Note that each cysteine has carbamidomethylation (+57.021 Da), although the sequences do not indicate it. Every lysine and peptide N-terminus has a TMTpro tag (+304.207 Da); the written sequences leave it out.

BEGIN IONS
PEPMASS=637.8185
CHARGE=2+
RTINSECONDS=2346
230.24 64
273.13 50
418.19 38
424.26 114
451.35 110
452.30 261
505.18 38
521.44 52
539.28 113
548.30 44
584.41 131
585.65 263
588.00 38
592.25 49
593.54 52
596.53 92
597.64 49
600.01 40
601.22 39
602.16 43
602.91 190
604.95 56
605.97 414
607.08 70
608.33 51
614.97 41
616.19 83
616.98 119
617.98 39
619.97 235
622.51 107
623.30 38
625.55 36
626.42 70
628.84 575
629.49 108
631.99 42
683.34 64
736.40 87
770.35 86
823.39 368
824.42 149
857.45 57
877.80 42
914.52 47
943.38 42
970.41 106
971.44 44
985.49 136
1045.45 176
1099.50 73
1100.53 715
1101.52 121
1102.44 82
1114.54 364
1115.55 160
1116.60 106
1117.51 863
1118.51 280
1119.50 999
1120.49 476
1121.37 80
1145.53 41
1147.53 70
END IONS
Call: FSGSSSGADR [firm]
Error: +0.1 ppm; Source protein: Immunoglobulin lambda variable 4-60 (IGLV4-60, A0A075B6I1); Protein positions: 87-96; Organism: Homo sapiens
Fragment assignments:
418.19 y4
505.18 y5
592.25 y6
736.40 y8
823.39 y9
452.30 b1
539.28 b2
596.53 b3
683.34 b4
770.35 b5
857.45 b6
914.52 b7
985.49 b8
1100.53 b9
273.13 y2-NH3
521.44 b2-H2O
424.26 a1
628.84 precursor-H2O++
824.42 y9 13C
1101.52 b9 13C

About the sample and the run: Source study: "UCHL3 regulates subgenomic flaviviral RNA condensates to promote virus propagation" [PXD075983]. The origin of the sample is Homo sapiens. Sample conditions: strain: HEK293; material: streptavidin pulldown of cell lysate; extract: biotinylated proteins (BASU proximity labelling, streptavidin enrichment); mixed conditions: ZIKV sfRNA-BoxB or control RNA motif, Zika virus or mock infection. Digest: trypsin. Acquisition details: instrument Q Exactive HF, fragmentation CID. Low-resolution MS/MS; allow 0.5 m/z on fragment masses.